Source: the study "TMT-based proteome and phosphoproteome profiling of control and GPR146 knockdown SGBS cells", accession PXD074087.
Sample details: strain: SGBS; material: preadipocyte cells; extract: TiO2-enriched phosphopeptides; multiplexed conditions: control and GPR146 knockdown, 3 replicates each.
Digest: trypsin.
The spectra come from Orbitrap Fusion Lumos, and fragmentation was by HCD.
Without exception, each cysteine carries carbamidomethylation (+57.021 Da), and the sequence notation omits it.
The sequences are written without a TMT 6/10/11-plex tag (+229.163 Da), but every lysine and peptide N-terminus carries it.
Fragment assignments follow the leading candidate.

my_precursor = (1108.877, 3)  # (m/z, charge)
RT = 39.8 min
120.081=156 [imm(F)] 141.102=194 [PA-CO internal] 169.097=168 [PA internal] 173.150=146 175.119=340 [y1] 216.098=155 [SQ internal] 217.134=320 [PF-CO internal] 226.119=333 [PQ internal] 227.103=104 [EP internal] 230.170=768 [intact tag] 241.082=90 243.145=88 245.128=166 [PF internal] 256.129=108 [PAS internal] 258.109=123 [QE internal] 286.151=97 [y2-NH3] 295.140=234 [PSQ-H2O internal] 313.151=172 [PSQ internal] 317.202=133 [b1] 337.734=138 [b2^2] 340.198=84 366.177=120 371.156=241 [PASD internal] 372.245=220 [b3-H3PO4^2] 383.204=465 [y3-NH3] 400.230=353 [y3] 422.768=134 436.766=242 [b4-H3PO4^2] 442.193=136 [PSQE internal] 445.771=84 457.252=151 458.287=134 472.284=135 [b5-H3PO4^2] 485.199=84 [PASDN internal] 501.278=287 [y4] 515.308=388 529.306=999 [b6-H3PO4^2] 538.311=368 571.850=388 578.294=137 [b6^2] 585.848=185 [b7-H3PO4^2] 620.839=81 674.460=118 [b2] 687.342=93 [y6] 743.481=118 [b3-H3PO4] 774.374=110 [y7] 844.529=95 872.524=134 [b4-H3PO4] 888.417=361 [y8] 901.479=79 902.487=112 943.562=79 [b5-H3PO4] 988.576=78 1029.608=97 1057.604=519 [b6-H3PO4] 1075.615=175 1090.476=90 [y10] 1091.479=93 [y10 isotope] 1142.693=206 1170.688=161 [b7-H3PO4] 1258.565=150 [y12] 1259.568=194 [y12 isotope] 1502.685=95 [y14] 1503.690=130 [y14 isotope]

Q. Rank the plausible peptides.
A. SKS(ph)EANLIPSQEPFPASDNSGETPQR
Est. probability: 99%

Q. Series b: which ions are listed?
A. b1, b2 and b6.

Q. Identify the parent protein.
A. Acetyl-CoA carboxylase 2 (ACACB, O00763), residues 35 to 60.

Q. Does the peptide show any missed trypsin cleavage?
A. No cut occurred after K2, so the count is 1.

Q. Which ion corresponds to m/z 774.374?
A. The ion observed at m/z 774.374 is y7. It represents the last 7 residues (SGETPQR), charge 1+.